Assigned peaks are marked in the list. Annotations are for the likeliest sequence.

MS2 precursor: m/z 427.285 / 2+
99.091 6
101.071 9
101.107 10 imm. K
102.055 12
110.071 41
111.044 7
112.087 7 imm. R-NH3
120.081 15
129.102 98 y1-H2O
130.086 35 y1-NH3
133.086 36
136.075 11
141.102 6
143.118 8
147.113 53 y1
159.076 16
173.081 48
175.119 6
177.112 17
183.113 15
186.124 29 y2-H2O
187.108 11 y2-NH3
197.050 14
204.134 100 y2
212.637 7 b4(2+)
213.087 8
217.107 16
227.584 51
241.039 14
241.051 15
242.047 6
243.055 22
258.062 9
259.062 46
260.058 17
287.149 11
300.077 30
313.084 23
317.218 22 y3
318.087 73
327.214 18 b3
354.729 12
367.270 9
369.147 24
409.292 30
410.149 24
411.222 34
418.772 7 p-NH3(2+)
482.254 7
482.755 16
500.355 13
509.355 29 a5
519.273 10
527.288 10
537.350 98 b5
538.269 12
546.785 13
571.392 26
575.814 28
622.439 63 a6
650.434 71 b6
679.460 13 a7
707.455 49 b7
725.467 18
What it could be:
#1 RLGPLLGK | almost certain
Formula: C39H72N12O9
Theoretical neutral mass: 852.5545 Da
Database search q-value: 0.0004
Organism: Homo sapiens
Measured neutral mass: 852.555 Da

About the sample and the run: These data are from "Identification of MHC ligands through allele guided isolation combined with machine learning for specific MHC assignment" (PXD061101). Species of origin: Homo sapiens. Recorded for this sample: strain: LP-1; material: cell line MHC class I immunopeptides; extract: 20% acetonitrile C18 elution. These peptides were analyzed without prior protease digestion. Recorded with HCD fragmentation (instrument: Q Exactive).